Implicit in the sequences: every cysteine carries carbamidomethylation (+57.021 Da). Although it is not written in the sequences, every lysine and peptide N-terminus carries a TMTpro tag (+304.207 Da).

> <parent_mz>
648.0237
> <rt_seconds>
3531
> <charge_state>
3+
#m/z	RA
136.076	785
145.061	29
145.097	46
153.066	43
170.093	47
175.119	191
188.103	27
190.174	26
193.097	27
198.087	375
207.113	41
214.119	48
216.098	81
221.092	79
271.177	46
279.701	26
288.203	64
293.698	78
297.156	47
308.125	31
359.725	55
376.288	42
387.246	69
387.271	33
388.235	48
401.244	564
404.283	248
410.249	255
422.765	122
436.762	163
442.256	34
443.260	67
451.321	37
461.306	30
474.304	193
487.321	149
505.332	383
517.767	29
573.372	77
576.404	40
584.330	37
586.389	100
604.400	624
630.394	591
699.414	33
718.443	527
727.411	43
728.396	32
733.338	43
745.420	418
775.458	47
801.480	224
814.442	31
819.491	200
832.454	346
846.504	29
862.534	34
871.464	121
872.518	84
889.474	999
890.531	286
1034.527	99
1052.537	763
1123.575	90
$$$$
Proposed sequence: VTVNTAYGSN(+0.98)GVSVLR (99%)
Modified residues: deamidation on N10; Molecular formula: C78[13C]7H141N21[15N]2O28; Theoretical neutral mass: 1941.0492 Da; Share of listed intensity explained: 81%; Bonds covered: 15 of 15; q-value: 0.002; Taxon: Mus musculus; Measured neutral mass: 1941.049 Da; Order not shown by the fragments: none
Peak assignments: 175.119 -> y(1) | 288.203 -> y(2) | 387.271 -> y(3) | 474.304 -> y(4) | 573.372 -> y(5) | 630.394 -> y(6) | 745.420 -> y(7) | 832.454 -> y(8) | 889.474 -> y(9) | 1052.537 -> y(10) | 1123.575 -> y(11) | 404.283 -> b(1) | 505.332 -> b(2) | 604.400 -> b(3) | 718.443 -> b(4) | 819.491 -> b(5) | 890.531 -> b(6) | 271.177 -> y(2)-NH3 | 727.411 -> y(7)-H2O | 728.396 -> y(7)-NH3 | 814.442 -> y(8)-H2O | 871.464 -> y(9)-H2O | 1034.527 -> y(10)-H2O | 517.767 -> y(10)-H2O²⁺ | 487.321 -> b(2)-H2O | 586.389 -> b(3)-H2O | 801.480 -> b(5)-H2O | 872.518 -> b(6)-H2O | 376.288 -> a(1) | 576.404 -> a(3) | 862.534 -> a(6) | 145.061 -> internal GS | 188.103 -> internal NT-CO | 193.097 -> internal YG-CO | 198.087 -> internal NT-H2O | 214.119 -> internal VN | 216.098 -> internal NT | 221.092 -> internal YG | 308.125 -> internal YGS | 136.076 -> Y immonium

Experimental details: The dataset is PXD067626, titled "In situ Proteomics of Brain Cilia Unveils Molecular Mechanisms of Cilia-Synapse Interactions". The sample derives from Mus musculus. The enzyme used for digestion was trypsin. These are HCD spectra.